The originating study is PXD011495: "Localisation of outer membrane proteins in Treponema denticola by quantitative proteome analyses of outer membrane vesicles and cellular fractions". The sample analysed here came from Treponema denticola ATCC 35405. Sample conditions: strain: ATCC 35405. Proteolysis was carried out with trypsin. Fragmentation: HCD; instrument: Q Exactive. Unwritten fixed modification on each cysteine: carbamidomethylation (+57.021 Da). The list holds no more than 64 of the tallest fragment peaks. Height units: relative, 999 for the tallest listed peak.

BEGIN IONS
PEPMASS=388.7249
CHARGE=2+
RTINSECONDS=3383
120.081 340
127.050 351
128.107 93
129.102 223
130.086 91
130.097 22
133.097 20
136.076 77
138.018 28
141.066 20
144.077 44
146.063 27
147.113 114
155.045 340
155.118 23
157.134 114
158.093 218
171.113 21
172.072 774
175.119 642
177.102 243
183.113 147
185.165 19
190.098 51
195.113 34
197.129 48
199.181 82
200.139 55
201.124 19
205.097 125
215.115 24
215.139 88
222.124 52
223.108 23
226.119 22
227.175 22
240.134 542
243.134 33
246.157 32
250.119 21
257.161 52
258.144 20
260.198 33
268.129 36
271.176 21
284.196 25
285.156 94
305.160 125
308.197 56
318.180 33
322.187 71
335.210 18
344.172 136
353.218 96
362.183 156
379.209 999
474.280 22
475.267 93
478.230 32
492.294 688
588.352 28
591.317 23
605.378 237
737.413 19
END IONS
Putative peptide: GNLLGFR
How sure: firm, 99%
Mods: none
Elemental formula: C35H57N11O9
Precursor mass error: +1.5 ppm
Explained intensity: 66%
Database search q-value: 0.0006
Protein match: Sulfatase-modifying factor enzyme-like domain-containing protein (TDE_2515, Q73JX2)
Location: 350-356
Species: Treponema denticola
Measured neutral mass: 775.435 Da
Residues the ladder does not order: G1-N2
Interpreted peaks: 175.119 y1; 322.187 y2; 379.209 y3; 492.294 y4; 605.378 y5; 172.072 b2; 285.156 b3; 158.093 y1-NH3; 305.160 y2-NH3; 362.183 y3-NH3; 474.280 y4-H2O; 475.267 y4-NH3; 588.352 y5-NH3; 155.045 b2-NH3; 268.129 b3-NH3; 144.077 a2; 257.161 a3; 171.113 internal LG; 177.102 internal GF-CO; 199.181 internal LL-CO; 205.097 internal GF; 227.175 internal LL; 284.196 internal LLG; 318.180 internal LGF; 120.081 Imm-F